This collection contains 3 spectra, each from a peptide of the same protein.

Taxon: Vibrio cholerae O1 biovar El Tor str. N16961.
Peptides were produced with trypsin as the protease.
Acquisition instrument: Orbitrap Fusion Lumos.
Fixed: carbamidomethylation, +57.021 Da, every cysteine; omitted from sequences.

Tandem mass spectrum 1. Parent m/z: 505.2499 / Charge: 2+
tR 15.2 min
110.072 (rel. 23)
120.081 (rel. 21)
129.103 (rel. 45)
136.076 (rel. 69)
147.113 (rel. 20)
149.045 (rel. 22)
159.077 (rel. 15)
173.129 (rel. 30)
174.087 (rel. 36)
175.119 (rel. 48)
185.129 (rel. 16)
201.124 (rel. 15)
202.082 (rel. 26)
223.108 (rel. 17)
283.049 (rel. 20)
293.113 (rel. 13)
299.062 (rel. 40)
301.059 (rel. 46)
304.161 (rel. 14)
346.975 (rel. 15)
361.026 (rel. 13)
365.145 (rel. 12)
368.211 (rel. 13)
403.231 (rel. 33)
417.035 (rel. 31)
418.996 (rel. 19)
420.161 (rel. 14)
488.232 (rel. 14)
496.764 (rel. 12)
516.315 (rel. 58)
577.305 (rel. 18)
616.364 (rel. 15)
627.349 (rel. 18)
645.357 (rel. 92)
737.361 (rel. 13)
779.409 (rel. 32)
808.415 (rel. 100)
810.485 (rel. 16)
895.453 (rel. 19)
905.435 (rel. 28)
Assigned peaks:
y1+ +R 175.119
y2+ +E 304.161
y3+ +V 403.231
y4+ +I 516.315
y5+ +E 645.357
y6+ +Y 808.415
y7+ +S 895.453
b2+ +NS 202.082
b3+ +Y 365.145
y5-H2O+ 627.349
a2+ 174.087
internal YE 293.113
Imm-Y 136.076
Top hit: NSYEIVER
Estimated confidence: 99%
Not ruled out: none

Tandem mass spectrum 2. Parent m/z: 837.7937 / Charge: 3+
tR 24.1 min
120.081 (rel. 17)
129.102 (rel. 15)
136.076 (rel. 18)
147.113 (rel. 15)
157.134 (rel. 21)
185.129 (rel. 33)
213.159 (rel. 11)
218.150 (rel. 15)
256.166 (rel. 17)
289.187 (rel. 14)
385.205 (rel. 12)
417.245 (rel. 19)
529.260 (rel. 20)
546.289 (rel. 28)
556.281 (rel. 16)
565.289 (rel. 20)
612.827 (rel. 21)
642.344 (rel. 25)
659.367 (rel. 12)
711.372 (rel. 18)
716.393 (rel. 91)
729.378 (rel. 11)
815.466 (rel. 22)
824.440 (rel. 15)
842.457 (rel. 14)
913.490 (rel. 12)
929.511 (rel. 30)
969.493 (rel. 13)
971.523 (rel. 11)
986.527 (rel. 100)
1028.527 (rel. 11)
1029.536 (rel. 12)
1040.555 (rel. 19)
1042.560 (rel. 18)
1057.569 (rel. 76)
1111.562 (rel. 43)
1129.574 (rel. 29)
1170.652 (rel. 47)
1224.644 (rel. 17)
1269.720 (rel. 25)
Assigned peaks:
y1+ +K 147.113
y2+ +A 218.150
y3+ +A 289.187
y4+ +Q 417.245
y5+ +E 546.289
y6+ +I 659.367
y7+ +G 716.393
y8+ +V 815.466
y9+ +N 929.511
y10+ +G 986.527
y11+ +A 1057.569
y12+ +L 1170.652
y13+ +V 1269.720
b2+ +IA 185.129
b3+ +A 256.166
b4+ +E 385.205
b6+ +SG 529.260
b7+ +I 642.344
b8+ +S 729.378
b9+ +I 842.457
b10+ +A 913.490
b11+ +D 1028.527
b12+ +T 1129.574
y1-H2O+ 129.102
y10-NH3+ 969.493
b8-H2O+ 711.372
b12-H2O+ 1111.562
b13-H2O+ 1224.644
a2+ 157.134
internal IV 213.159
b11+ 13C 1029.536
Top hit: IAAESGISIADTIVLAGNVGIEQAAK
Estimated confidence: 99%
Not ruled out: none

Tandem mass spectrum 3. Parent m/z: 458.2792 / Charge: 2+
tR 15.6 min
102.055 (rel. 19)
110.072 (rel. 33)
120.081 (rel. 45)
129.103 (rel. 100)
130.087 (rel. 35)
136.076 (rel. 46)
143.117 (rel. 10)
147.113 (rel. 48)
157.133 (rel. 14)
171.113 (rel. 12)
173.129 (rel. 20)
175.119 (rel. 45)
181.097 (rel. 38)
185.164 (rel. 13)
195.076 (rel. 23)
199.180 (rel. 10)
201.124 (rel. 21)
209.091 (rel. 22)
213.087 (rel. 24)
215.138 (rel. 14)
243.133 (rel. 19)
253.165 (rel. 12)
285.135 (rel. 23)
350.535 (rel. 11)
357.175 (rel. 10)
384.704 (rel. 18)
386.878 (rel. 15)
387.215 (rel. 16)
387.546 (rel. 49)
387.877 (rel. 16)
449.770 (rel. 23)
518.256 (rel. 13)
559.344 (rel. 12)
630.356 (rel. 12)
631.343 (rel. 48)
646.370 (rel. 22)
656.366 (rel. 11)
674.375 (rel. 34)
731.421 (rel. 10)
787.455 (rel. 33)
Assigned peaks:
y1+ +K 147.113
y5+ 559.344
y6+ +D 674.375
y7+ +L 787.455
b6+ 656.366
y1-H2O+ 129.103
y1-NH3+ 130.087
p-NH3++ 449.770
Imm-E 102.055
Top hit: KLDVEALK
Estimated confidence: 99%
Not ruled out: none

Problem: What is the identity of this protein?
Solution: Catalase-peroxidase (katG, Q9KRS6).

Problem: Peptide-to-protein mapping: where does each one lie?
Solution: KLDVEALK (61-68), IAAESGISIADTIVLAGNVGIEQAAK (517-542), NSYEIVER (659-666).

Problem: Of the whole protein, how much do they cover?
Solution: 42 of the 724 residues, or 6%.